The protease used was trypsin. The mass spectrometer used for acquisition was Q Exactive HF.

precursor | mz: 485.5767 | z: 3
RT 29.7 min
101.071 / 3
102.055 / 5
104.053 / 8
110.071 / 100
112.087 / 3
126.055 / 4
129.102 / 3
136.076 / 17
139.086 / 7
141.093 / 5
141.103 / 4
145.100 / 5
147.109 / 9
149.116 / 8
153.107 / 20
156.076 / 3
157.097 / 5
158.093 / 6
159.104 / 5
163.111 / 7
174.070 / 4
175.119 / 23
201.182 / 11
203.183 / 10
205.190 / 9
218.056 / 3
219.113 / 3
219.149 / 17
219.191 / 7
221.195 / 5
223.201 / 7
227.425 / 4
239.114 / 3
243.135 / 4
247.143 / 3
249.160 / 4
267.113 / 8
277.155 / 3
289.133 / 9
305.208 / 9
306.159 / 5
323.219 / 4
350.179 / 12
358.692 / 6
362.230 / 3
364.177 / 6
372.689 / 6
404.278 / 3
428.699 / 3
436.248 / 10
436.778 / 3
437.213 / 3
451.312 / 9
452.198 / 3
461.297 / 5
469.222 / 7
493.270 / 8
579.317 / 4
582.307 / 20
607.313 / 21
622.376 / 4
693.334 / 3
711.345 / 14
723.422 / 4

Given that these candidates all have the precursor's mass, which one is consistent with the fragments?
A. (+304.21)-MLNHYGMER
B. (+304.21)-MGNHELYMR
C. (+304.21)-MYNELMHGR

B
b and y ions with a match: 2 for A, 10 for B and 2 for C.

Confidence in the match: 99%
Annotated peaks: [(175.12, "y1"), (306.16, "y2"), (469.22, "y3"), (582.31, "y4"), (711.35, "y5"), (436.25, "b1"), (493.27, "b2"), (607.31, "b3"), (372.69, "b4++"), (437.21, "b5++"), (158.09, "y1-NH3"), (289.13, "y2-NH3"), (452.20, "y3-NH3"), (693.33, "y5-H2O"), (364.18, "b4-NH3++"), (428.70, "b5-NH3++"), (579.32, "a3"), (243.14, "int. EL"), (249.16, "int. LY-CO"), (277.16, "int. LY"), (102.06, "immonium E"), (104.05, "immonium M"), (110.07, "immonium H"), (112.09, "immonium R-NH3"), (136.08, "immonium Y")]